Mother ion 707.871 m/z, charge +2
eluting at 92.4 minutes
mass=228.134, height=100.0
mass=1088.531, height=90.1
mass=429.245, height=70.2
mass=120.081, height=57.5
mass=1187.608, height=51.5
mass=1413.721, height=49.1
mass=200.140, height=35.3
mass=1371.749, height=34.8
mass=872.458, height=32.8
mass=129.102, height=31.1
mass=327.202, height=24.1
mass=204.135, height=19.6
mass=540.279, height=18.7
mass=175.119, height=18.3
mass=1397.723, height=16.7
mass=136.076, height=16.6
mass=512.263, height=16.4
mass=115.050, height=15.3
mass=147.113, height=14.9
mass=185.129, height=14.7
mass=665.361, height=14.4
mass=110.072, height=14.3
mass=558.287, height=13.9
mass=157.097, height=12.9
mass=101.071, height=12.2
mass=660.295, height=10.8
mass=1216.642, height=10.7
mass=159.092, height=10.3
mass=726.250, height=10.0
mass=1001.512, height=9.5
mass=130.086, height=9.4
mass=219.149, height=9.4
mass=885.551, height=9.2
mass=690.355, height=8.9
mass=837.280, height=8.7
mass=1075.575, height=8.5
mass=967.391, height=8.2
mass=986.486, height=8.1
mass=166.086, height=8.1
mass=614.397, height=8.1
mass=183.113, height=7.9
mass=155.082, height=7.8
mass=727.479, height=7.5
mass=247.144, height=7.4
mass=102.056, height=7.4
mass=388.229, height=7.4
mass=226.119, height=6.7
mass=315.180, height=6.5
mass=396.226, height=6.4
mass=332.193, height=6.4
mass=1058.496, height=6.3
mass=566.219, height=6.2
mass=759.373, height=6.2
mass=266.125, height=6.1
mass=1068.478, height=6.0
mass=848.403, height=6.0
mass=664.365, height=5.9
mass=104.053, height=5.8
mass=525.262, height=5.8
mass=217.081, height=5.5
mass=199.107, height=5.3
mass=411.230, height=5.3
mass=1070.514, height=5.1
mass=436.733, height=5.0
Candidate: (carb)-ALVSEWKEPQGK
Confidence: strong
Other candidates: -
Chemical formula: C63H99N17O20
Cleavages seen: 10 of 11
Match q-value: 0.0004
Protein: Damage-specific DNA binding protein 1 (Ddb1, A0ABK0LHY0)
Protein's organism: Rattus norvegicus
Neutral mass: 1413.727 Da
Stretches of unproven order: W6-K7
Ion assignments:
- 147.113: y1
- 204.135: y2
- 332.193: y3
- 429.245: y4
- 558.287: y5
- 872.458: y7
- 436.733: y7^2+
- 1001.512: y8
- 1088.531: y9
- 1187.608: y10
- 115.050: b1
- 228.134: b2
- 327.202: b3
- 986.486: b8
- 129.102: y1-H2O
- 130.086: y1-NH3
- 540.279: y5-H2O
- 1070.514: y9-H2O
- 396.226: b4-H2O
- 525.262: b5-H2O
- 200.140: a2
- 217.081: int(SE)
- 226.119: int(PQ)
- 315.180: int(WK)
- 101.071: Imm-Q
- 102.056: Imm-E
- 159.092: Imm-W

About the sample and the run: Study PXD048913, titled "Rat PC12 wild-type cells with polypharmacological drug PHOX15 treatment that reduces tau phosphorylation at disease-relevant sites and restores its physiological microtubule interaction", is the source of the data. Sample from Rattus norvegicus. Protein digestion was performed with trypsin. These spectra were measured on Q Exactive.